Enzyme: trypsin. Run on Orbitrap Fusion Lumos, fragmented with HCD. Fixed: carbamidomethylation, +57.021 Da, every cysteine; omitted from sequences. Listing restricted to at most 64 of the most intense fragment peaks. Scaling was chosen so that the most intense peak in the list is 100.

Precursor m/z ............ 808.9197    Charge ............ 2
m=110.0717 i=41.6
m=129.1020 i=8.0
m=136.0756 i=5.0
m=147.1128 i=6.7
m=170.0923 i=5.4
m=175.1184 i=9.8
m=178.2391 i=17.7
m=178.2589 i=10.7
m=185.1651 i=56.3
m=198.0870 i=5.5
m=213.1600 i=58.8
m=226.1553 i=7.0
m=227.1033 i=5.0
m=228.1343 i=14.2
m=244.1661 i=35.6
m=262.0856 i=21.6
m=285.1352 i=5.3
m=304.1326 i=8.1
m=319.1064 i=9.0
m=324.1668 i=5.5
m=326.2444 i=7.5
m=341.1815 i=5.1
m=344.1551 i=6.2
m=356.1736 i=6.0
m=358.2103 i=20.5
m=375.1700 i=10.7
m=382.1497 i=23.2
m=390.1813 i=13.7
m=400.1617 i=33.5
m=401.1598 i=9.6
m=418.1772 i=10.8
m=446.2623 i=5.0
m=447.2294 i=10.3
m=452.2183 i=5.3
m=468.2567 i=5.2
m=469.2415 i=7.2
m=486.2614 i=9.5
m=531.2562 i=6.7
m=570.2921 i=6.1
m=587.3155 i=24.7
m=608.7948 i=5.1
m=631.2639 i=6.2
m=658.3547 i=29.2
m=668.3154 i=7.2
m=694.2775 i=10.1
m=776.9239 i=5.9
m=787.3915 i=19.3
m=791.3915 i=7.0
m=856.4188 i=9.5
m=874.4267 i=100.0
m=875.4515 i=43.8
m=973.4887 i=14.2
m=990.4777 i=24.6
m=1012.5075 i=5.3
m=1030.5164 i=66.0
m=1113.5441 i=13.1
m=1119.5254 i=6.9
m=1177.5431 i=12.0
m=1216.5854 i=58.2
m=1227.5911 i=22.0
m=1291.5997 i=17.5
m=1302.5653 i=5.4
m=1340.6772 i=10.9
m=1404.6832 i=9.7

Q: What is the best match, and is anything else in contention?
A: IVINM(ox)GVSEATQNPK
Posterior probability: 0.99
Not ruled out: nothing close

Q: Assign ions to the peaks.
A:
147.1128,y1
244.1661,y2
358.2103,y3
486.2614,y4
658.3547,y6
787.3915,y7
874.4267,y8
973.4887,y9
1177.5431,y11
1291.5997,y12
1404.6832,y13
213.1600,b2
326.2444,b3
587.3155,b5
1030.5164,b10
129.1020,y1-H2O
226.1553,y2-H2O
341.1815,y3-NH3
468.2567,y4-H2O
469.2415,y4-NH3
856.4188,y8-H2O
1227.5911,y12-CH4SO
1340.6772,y13-CH4SO
570.2921,b5-NH3
1012.5075,b10-H2O
1113.5441,b11-H2O
185.1651,a2
776.9239,p-CH4SO^2+
228.1343,internal-IN
262.0856,internal-NM(ox)
304.1326,internal-M(ox)GV
319.1064,internal-NM(ox)G
344.1551,internal-TQN
375.1700,internal-INM(ox)
418.1772,internal-NM(ox)GV

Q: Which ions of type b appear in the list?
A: b2, b3, b5 and b10.

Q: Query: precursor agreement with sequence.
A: Taking 808.9193 as the calculated m/z, the error equals +0.6 ppm.